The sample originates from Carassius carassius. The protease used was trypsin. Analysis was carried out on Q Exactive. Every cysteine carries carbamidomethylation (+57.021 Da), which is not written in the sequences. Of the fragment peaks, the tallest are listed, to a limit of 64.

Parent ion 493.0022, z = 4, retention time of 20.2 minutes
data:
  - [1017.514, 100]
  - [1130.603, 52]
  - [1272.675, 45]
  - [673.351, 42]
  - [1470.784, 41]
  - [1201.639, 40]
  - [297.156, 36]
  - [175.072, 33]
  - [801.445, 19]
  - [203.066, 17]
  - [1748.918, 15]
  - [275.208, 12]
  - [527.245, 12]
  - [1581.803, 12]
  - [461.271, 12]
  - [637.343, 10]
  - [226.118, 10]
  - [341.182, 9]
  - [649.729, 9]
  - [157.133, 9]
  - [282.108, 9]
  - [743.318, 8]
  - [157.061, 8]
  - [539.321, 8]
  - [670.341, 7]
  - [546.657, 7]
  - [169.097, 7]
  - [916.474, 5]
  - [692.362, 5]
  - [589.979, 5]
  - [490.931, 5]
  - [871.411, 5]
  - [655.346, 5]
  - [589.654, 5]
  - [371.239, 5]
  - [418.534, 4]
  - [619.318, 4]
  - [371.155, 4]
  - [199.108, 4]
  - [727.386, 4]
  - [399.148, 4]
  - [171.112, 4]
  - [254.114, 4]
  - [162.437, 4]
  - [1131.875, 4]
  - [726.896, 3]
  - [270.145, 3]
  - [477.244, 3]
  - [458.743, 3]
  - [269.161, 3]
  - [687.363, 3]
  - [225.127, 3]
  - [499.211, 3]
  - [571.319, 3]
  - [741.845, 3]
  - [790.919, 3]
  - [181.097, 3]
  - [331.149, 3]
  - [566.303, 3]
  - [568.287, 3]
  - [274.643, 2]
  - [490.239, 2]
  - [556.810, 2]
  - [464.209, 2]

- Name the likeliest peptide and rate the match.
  {"DSPAQPTAAITDKPDGEKK": "99%"}

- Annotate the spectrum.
  - PA internal, 169.097
- PT-CO internal, 171.112
- a2+, 175.072
- PT-H2O internal, 181.097
- PT internal, 199.108
- b2+, 203.066
- QP internal, 226.118
- PTA internal, 270.145
- y2+, 275.208
- b3-H2O+, 282.108
- PAQ internal, 297.156
- DKP internal, 341.182
- b4+, 371.155
- PDGE internal, 399.148
- y8++, 458.743
- y4+, 461.271
- y14+++, 490.931
- b5+, 499.211
- PDGEK internal, 527.245
- y17+++, 589.654
- y6-H2O+, 655.346
- y6+, 673.351
- y13++, 687.363
- y14-H2O++, 726.896
- y14-NH3++, 727.386
- y15-H2O++, 790.919
- y7+, 801.445
- y8+, 916.474
- y9+, 1017.514
- y10+, 1130.603
- y11+, 1201.639
- y12+, 1272.675
- y14+, 1470.784
- y15-NH3+, 1581.803
- y17-H2O+, 1748.918